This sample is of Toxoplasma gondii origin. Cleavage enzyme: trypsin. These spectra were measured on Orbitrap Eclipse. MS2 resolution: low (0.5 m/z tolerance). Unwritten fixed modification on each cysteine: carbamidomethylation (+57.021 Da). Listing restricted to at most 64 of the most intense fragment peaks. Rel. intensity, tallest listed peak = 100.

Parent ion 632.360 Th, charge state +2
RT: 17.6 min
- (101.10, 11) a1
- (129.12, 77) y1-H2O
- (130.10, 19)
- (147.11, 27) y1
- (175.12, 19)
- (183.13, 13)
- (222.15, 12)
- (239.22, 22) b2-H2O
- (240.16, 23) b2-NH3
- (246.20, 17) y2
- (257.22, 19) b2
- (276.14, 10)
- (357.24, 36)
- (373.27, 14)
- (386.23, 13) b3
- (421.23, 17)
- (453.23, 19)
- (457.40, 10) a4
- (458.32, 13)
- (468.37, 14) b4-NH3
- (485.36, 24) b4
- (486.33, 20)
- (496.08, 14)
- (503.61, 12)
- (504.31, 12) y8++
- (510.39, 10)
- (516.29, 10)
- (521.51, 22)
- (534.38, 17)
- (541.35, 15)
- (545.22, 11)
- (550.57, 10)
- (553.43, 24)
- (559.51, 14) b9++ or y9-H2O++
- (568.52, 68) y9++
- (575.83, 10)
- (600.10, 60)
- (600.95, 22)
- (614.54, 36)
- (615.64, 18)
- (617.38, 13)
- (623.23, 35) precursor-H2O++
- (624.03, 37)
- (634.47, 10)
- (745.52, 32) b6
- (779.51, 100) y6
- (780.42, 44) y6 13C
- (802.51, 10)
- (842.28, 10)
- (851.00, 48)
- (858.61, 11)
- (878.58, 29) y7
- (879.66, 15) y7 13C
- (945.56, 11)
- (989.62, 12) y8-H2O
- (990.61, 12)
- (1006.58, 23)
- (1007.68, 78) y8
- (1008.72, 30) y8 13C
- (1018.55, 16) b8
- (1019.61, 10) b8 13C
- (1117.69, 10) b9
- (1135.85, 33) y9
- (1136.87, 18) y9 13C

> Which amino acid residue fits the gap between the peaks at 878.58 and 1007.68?
Peak-to-peak difference 129.10; matches glutamate (E), residue mass 129.04.

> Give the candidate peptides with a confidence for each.
KKEVPYCIVK (99%)

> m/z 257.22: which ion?
You are looking at b2 at m/z 257.22, which corresponds to the first 2 residues (KK), charge 1+.

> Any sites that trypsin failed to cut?
2 missed: after K1 and K2.

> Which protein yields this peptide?
60S ribosomal protein L7a (RPL7A, A0A125YW75), residues 183 to 192.